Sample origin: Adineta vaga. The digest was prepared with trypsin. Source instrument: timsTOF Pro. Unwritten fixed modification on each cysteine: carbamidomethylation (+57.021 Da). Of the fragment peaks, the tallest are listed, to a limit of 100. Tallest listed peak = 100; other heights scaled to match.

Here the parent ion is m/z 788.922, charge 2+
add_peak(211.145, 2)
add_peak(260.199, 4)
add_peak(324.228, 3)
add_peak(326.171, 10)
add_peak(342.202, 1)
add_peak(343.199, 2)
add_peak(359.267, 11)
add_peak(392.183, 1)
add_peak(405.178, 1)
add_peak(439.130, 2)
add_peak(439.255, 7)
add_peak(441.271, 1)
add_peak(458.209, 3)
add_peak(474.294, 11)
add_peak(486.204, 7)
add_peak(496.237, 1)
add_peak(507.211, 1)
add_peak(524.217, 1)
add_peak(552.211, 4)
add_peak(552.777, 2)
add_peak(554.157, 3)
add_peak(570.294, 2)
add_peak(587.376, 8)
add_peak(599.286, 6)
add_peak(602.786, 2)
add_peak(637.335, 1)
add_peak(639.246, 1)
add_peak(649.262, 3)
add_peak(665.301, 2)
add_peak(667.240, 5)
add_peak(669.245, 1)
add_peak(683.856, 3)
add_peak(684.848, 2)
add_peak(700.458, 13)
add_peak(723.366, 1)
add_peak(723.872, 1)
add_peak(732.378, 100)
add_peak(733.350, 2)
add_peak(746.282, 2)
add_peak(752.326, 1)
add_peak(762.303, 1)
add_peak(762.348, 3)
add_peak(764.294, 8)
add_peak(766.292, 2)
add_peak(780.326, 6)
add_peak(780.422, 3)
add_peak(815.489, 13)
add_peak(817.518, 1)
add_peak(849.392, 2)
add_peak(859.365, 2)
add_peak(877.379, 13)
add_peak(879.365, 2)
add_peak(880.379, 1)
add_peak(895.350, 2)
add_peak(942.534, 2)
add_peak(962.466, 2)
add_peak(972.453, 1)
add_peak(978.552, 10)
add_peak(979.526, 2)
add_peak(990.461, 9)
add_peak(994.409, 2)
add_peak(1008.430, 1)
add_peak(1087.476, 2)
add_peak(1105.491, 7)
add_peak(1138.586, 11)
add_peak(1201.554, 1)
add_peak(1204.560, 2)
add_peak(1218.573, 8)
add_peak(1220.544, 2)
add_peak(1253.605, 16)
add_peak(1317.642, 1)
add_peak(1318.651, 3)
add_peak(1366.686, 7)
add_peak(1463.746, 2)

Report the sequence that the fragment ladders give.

A neutral mass of 1575.829 Da follows from the precursor at m/z 788.922 with charge 2+.

y series read C-terminus first; origin at water plus a proton (19.018):
y2 260.199: +241.181 = a gap that could be K + L/I
y3 359.267: +99.068 = V
y4 474.294: +115.027 = D
y5 587.376: +113.082 = L/I
y6 700.458: +113.082 = L/I
y7 815.489: +115.031 = D
y8 978.552: +163.063 = Y
y9 1138.586: +160.034 = C(+57.02)
y10 1253.605: +115.019 = D
y11 1366.686: +113.081 = L/I
y12 1463.746: +97.060 = P
Delta mass, final y ion to intact peptide (MH+): 113.09 = L/I

The b ions, taken from the N-terminus, build up from a proton (1.007):
b2 211.145: +210.138 = a gap that could be L/I + P
b3 324.228: +113.083 = L/I
b4 439.255: +115.027 = D
b5 599.286: +160.031 = C(+57.02)
b6 762.348: +163.062 = Y
b7 877.379: +115.031 = D
b8 990.461: +113.082 = L/I
b10 1218.573: +228.112 = a gap that could be D + L/I, or E + V, or M + P
b11 1317.642: +99.069 = V
Mass difference, last b ion to MH+ minus H2O: 241.18 = a gap that could be K + L/I

So far the sequence reads LPLDCYDLLDV<241.181>, with masses in place of the unread parts. Any L could be I.

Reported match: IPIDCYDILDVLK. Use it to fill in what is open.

241.181 Da is LK, whose residues add up to 241.179.
Its calculated mass is 1575.822 Da, and the precursor gives 1575.829.

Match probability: 99%
Labelled peaks: 732.378: y12++; 1253.605: y10; 877.379: b7; 815.489: y7; 700.458: y6; 474.294: y4; 359.267: y3; 1138.586: y9; 978.552: y8; 326.171: internal PID; 990.461: b8; 587.376: y5; 764.294: internal PIDCYD; 1218.573: b10; 1366.686: y11; 486.204: internal PIDC; 439.255: b4; 599.286: b5; 260.199: y2; 552.211: internal IDCY; 762.348: b6; 554.157: internal DCYD; 324.228: b3; 683.856: y11++; 649.262: internal PIDCY; 211.145: b2; 859.365: b7-H2O; 439.130: internal DCY; 1463.746: y12; 962.466: a8; 723.872: y12-NH3++; 392.183: internal YDI; 441.271: internal ILDV; 1317.642: b11; 723.366: y12-H2O++; 342.202: internal DIL; 972.453: b8-H2O